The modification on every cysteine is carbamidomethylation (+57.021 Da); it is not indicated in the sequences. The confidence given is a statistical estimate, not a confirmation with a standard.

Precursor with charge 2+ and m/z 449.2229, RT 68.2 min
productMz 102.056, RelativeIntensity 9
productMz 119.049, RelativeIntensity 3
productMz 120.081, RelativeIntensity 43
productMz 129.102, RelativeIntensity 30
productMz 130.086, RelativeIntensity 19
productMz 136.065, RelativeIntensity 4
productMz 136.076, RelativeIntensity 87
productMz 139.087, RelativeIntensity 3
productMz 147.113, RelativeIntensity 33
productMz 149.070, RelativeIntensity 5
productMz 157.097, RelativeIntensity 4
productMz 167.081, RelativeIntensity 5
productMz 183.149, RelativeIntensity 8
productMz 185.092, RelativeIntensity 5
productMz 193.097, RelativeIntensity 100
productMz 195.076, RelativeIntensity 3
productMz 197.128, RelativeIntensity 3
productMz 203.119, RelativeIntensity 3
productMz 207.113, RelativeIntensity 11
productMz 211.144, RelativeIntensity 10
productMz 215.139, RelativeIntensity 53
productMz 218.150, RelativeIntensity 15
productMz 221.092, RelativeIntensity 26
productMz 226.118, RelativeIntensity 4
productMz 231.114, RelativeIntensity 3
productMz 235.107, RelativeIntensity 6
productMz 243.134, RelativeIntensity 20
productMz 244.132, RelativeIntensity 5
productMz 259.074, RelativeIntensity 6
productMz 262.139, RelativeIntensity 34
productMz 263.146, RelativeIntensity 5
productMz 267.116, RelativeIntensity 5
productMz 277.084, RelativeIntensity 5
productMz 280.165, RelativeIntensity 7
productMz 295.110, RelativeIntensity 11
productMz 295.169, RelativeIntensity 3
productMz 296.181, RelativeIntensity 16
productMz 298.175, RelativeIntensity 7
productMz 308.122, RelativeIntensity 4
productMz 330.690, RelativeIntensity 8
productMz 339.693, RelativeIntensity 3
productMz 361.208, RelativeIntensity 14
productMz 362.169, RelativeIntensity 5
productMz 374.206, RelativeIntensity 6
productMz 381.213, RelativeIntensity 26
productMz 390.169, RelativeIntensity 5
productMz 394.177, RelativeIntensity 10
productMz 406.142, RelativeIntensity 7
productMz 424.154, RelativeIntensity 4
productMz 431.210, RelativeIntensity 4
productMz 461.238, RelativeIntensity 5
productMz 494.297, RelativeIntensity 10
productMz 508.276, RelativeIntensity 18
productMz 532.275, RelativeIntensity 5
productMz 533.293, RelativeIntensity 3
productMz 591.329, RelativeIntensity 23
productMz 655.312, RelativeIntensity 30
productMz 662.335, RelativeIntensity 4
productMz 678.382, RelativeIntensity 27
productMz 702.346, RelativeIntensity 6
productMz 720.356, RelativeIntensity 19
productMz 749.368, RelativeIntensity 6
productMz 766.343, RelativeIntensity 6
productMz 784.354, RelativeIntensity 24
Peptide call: LEM(ox)FVDK
Confidence: confident
Alternative assignments: none in contention
Modified residues: oxidation on M3 | Molecular formula: C40H64N8O13S | Calculated monoisotopic mass: 896.4314 Da | Mass error: -0.1 ppm | Backbone bonds with an ion: 6 of 6 | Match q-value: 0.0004 | Protein match: Plastocyanin-like domain-containing protein (LOC112273318, A0A2K1IW34) | Species: Physcomitrium patens | Stretches of unproven order: none
Ions assigned:
147.11  y1
262.14  y2
361.21  y3
508.28  y4
655.31  y5
784.35  y6
243.13  b2
390.17  b3
129.10  y1-H2O
130.09  y1-NH3
244.13  y2-H2O
720.36  y6-CH4SO
766.34  y6-H2O
215.14  a2
362.17  int FVD
394.18  int M(ox)FV
406.14  int EM(ox)F-H2O
424.15  int EM(ox)F
102.06  E immonium
120.08  F immonium

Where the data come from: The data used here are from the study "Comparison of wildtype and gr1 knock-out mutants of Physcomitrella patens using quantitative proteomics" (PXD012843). Sampled organism(s): Physcomitrium patens. Proteins were cut into peptides with trypsin. Which instrument and fragmentation? Q Exactive and HCD.